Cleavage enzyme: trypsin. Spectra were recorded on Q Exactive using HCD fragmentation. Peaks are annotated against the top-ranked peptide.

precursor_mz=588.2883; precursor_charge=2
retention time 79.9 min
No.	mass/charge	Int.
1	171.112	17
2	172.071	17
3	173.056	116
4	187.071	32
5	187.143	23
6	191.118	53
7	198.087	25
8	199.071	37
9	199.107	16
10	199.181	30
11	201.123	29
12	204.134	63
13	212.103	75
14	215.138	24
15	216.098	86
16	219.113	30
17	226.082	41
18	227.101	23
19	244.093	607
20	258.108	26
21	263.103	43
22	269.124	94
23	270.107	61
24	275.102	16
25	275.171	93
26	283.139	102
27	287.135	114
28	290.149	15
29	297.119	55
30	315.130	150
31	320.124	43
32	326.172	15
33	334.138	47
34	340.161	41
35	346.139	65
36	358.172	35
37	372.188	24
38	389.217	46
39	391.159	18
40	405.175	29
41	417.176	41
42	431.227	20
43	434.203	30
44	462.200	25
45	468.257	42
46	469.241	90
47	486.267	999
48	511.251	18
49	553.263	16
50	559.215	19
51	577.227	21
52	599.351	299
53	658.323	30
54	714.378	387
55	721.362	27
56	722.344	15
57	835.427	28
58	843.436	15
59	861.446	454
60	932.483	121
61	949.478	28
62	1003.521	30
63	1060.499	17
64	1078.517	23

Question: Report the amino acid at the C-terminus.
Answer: Lysine (K).

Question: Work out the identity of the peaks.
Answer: y5 486.267, b3 244.093, y8 861.446, y7 714.378, y6 599.351, b4 315.130, y9 932.483, b2 173.056, a4 287.135, internal-PNA 283.139, y3 275.171, y5-NH3 469.241, a3 216.098, internal-PN 212.103, y2 204.134, b4-H2O 297.119, internal-AF-CO 191.118, internal-AFD 334.138, y4 389.217, internal-FD 263.103, b3-H2O 226.082, internal-PNAG 340.161, internal-DA 187.071, y10 1003.521, internal-AF 219.113, a5 434.203, internal-DAAF 405.175, internal-DAA 258.108, b5 462.200, y4-NH3 372.188, b6 577.227, y8 2+ 431.227, b6-H2O 559.215, internal-DIP 326.172, internal-AAF 290.149, y8-H2O 843.436

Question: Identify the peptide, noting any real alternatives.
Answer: GDAAFDIPNAGK (0.99)

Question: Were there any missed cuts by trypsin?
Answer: None present.

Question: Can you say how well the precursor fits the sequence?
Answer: By calculation the m/z is 588.2882, which means an error of +0.2 ppm.

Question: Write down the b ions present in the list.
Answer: b2, b3, b4, b5 and b6.

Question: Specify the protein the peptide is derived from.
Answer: Chaperone protein DnaK (dnaK, O67118), residues 101 to 112.